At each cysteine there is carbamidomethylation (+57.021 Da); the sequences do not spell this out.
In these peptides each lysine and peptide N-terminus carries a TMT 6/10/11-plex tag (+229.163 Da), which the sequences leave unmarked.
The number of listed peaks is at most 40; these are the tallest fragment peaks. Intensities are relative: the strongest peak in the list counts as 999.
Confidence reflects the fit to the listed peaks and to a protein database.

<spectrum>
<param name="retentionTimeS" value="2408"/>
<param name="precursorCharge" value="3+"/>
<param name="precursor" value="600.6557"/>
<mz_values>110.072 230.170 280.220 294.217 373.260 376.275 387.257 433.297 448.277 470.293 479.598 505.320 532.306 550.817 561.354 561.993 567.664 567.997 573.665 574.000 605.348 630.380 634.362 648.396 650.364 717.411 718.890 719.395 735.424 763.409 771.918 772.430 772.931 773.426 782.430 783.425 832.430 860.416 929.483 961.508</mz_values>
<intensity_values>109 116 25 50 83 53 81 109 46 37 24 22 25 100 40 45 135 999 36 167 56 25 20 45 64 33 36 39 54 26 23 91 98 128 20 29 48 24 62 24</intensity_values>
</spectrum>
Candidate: KWPS(ph)EEEK [very strong]
Modifications: phosphorylation on S4
Theoretical neutral mass: 1798.9475 Da
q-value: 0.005
Peaks accounted for:
| m/z | ion |
|---|---|
| 230.170 | tag ion |
| 294.217 | b1^2 |
| 376.275 | y1 |
| 387.257 | b2^2 |
| 470.293 | b4-H3PO4^2 |
| 505.320 | y2 |
| 567.997 | parent-H3PO4^3 |
| 634.362 | y3 |
| 763.409 | y4 |
| 832.430 | y5-H3PO4 |
| 929.483 | y6-H3PO4 |

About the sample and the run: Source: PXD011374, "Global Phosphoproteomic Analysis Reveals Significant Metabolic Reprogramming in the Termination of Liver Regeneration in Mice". The sample was obtained from Mus musculus. Recorded for this sample: material: liver; extract: phosphopeptides (IMAC enrichment). Digestion: trypsin. Instrument: Q Exactive Plus (fragmentation by HCD).